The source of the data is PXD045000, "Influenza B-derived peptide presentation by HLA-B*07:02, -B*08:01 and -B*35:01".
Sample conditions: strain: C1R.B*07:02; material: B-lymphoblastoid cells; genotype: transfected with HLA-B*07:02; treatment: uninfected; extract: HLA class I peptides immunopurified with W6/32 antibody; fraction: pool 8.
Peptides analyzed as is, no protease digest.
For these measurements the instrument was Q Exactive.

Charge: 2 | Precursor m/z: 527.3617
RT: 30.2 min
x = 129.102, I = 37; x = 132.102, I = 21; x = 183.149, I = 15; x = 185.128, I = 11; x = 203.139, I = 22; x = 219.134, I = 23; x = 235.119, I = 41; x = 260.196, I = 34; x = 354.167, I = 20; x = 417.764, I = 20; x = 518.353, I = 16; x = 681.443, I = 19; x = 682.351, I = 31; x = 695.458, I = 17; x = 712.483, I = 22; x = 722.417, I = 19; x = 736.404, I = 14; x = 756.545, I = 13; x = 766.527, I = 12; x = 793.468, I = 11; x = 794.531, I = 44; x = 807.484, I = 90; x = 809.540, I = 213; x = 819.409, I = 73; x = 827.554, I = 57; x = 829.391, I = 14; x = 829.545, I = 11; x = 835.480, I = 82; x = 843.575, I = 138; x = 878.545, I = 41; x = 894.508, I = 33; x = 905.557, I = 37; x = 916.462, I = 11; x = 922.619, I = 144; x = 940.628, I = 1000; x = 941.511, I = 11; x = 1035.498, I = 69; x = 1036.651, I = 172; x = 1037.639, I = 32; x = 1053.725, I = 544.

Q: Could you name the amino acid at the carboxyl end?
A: The residue is leucine or isoleucine (L/I).

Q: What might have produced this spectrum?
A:
1. IPSLRKVKL 0.99

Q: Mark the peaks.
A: 940.628: y8+ | 922.619: b8+ | 843.575: y7+ | 794.531: b7+ | 260.196: y2+ | 132.102: y1+ | 681.443: int(PSLRKV) | 695.458: b6+ | 518.353: p-H2O++ | 183.149: a2+ | 756.545: y6+ | 766.527: a7+